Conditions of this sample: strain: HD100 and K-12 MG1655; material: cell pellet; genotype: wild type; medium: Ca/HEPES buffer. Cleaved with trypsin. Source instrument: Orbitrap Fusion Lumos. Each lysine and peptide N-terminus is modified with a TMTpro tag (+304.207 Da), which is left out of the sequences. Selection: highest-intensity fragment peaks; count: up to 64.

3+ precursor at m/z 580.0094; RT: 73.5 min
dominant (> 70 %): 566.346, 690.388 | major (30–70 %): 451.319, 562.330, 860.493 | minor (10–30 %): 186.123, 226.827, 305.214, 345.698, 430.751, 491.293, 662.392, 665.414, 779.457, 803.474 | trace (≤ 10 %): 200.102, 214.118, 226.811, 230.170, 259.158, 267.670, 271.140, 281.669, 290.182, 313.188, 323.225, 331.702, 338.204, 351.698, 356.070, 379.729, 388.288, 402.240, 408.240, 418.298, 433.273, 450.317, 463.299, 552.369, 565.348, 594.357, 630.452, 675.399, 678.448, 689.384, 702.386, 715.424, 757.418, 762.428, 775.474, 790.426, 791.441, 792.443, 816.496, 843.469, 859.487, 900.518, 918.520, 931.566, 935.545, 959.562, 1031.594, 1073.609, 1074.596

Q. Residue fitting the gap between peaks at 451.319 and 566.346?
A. Difference 115.027, in line with aspartate (D) (residue mass 115.027).

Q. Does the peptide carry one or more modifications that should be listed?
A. No modifications to list.

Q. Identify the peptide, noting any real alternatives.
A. WAQLGVNVDK
Confidence: firm

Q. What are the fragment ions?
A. 186.12 -> int. VN-CO | 200.10 -> int. AQ | 214.12 -> int. VN | 271.14 -> int. GVN | 305.21 -> intact tag | 313.19 -> int. AQL | 451.32 -> y1+ | 463.30 -> a1+ | 491.29 -> b1+ | 562.33 -> b2+ | 566.35 -> y2+ | 662.39 -> a3+ | 665.41 -> y3+ | 690.39 -> b3+ | 762.43 -> y4-NH3+ | 775.47 -> a4+ | 779.46 -> y4+ | 803.47 -> b4+ | 843.47 -> b5-NH3+ | 860.49 -> b5+ | 918.52 -> y6-NH3+ | 931.57 -> a6+ | 935.55 -> y6+ | 959.56 -> b6+ | 1073.61 -> b7+

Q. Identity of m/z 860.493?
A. The ion at m/z 860.493 is b5+, corresponding to the first 5 residues (WAQLG), charge 1+.

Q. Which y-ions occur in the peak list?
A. y1, y2, y3, y4 and y6.